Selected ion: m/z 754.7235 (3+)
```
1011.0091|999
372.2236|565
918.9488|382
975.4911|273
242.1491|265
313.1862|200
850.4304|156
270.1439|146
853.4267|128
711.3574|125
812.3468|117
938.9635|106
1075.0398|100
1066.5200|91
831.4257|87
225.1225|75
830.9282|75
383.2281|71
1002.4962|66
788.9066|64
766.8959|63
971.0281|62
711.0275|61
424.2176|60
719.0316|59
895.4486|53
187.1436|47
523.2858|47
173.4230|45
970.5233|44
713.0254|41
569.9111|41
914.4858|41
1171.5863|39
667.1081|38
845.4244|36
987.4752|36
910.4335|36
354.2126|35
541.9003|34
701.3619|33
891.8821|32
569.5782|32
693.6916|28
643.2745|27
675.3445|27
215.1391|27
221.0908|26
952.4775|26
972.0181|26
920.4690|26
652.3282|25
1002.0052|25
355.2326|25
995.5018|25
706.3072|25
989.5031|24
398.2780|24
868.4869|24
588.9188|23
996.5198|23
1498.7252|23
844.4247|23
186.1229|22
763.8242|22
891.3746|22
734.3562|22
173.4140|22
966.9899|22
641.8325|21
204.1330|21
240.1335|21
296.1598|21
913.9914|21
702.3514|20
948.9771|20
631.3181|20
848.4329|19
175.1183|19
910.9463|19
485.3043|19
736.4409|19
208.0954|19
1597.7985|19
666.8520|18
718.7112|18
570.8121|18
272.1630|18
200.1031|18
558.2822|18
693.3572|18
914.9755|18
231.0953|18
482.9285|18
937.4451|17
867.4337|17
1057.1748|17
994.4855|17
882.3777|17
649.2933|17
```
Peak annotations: y4+ (424.2176) | y5+ +V (523.2858) | y6+ +E (652.3282) | y8+ +PT (850.4304) | y12++ (675.3445) | y14++ +NL (788.9066) | y15++ +E (853.4267) | y16++ +M (918.9488) | y17++ +I (975.4911) | y18++ +A (1011.0091) | y19++ +Q (1075.0398) | b2+ +IQ (242.1491) | b3+ +A (313.1862) | y15-H2O++ (844.4247) | y16-NH3++ (910.4335) | y18-H2O++ (1002.0052) | y18-NH3++ (1002.4962) | y19-NH3++ (1066.5200) | b2-NH3+ (225.1225) | b3-NH3+ (296.1598) | QA internal (200.1031) | GY internal (221.0908) | TE internal (231.0953)
Assignment: IQAIMENLRQNTPTEVGGYK, 98%
Modifications: none; Error: +0.6 ppm; Explained intensity: 49%; Backbone bonds with an ion: 11 of 19; From protein: Phosphoglucomutase (CLOSTASPAR_06745, C0DBT8); Protein's organism: [Clostridium] asparagiforme

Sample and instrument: Sample details: material: cell lysate; treatment: vehicle (DMSO); time: 4 h. The proteins underwent trypsin digestion. Instrument of acquisition: Orbitrap Fusion.